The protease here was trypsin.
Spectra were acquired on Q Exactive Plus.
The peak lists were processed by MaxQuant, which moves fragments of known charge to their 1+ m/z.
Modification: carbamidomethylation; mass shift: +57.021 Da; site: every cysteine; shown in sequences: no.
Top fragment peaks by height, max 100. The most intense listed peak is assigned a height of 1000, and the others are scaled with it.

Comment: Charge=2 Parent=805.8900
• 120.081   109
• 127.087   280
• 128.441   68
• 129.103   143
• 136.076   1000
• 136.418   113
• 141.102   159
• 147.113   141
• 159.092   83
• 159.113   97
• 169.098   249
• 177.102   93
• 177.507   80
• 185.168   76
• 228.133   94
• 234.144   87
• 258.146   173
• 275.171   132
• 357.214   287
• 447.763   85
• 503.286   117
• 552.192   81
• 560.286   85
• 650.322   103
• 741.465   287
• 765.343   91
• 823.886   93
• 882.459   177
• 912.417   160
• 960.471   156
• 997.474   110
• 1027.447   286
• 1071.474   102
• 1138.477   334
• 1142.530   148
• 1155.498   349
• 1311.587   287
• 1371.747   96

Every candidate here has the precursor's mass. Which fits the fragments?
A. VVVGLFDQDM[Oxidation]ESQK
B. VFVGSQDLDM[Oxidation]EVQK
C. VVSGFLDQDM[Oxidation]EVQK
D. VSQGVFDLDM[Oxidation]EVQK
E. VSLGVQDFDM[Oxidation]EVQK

The peptide is VSLGVQDFDM[Oxidation]EVQK (E). b and y ion matches: 2 for A, 5 for B, 5 for C, 5 for D and 10 for E.

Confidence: 99%
Assignments:
1155.498 y9
1138.477 y9-NH3
1311.587 y11
357.214 b4
1027.447 y8
169.098 b2-H2O
258.146 y2-NH3
912.417 y7
129.103 y1-H2O
147.113 y1
275.171 y2
503.286 y4
120.081 immonium F
650.322 y5
159.113 a2
228.133 int(VQ)
765.343 y6